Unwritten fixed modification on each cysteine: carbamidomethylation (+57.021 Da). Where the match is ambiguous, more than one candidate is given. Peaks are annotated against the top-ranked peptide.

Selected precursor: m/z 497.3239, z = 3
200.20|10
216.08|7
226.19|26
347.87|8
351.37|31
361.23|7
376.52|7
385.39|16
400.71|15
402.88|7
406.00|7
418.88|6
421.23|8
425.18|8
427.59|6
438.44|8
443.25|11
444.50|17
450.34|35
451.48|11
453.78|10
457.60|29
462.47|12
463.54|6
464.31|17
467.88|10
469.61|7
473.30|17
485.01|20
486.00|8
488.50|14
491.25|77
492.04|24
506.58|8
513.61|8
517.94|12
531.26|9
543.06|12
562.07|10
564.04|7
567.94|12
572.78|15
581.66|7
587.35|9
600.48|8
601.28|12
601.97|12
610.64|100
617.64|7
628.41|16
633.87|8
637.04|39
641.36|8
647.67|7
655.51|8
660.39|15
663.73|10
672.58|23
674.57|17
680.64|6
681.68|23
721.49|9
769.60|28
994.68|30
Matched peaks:
200.20	y2-H2O
351.37	b4-NH3
361.23	b7 2+
385.39	y7 2+
443.25	y4
450.34	y12 3+
491.25	precursor-H2O 3+
562.07	y10 2+
564.04	b11-H2O 2+
610.64	y11 2+
637.04	b12 2+
655.51	y6-NH3
663.73	b13-H2O 2+
672.58	y6 or b13 2+
674.57	y12 2+
721.49	b7
769.60	y7
994.68	y9
Possible identities:
1) AAKPKPKPKTPKAK: 0.99
Elemental formula: C69H124N20O16; Error: -0.4 ppm; Backbone bonds with an ion: 7 of 13; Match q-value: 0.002; Protein match: Histone H1.2-like (LOC110088264, A0A6J0V3M5); Organism: Pogona vitticeps; Stretches of unproven order: P6-K7, P8-T10, P11-K12, A13-K14

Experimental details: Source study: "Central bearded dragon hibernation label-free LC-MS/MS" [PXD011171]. In terms of species, the sample is from Pogona vitticeps. Proteolysis was carried out with trypsin. The spectra were recorded on Orbitrap Fusion Lumos. Fragment masses are of low resolution, good to about 0.5 m/z.